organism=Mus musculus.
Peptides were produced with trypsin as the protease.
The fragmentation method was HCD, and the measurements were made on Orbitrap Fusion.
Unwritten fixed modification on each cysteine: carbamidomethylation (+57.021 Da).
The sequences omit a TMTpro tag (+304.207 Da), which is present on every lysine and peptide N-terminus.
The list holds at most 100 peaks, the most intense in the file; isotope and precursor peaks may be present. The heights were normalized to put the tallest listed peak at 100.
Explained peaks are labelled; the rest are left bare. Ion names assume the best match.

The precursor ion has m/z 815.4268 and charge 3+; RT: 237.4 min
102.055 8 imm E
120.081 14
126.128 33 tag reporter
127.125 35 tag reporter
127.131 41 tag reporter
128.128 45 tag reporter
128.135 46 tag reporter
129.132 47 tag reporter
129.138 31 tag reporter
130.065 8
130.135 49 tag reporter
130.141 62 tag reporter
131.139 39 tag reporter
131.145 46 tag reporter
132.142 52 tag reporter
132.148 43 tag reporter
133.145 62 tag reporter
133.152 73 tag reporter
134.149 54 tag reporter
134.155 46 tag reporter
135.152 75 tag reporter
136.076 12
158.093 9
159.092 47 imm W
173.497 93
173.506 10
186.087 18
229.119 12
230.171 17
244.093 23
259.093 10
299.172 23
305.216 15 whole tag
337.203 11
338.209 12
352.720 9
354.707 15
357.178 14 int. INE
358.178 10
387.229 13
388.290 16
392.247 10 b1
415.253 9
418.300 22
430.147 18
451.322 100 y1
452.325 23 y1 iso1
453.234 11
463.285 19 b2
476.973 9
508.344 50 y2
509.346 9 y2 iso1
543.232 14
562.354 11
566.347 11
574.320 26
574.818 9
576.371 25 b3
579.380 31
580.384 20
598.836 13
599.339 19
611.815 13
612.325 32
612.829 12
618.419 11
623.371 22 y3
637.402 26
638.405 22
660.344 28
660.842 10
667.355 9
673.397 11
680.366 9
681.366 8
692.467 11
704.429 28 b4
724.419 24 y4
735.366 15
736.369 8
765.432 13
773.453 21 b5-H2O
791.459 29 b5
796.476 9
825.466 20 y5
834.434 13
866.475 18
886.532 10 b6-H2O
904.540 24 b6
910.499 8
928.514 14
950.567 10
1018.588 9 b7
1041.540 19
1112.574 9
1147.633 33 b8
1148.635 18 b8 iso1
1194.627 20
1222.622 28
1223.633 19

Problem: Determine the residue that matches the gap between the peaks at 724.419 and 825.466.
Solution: gap=101.047; residue=threonine (T); residue mass=101.048

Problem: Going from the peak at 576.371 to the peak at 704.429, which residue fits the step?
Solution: For a gap of 128.058, the match is glutamine (Q), with residue mass 128.059.

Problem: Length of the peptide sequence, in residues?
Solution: Number of residues: 17.

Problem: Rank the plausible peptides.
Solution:
1. SALQSINEWASQTTDGK: 90%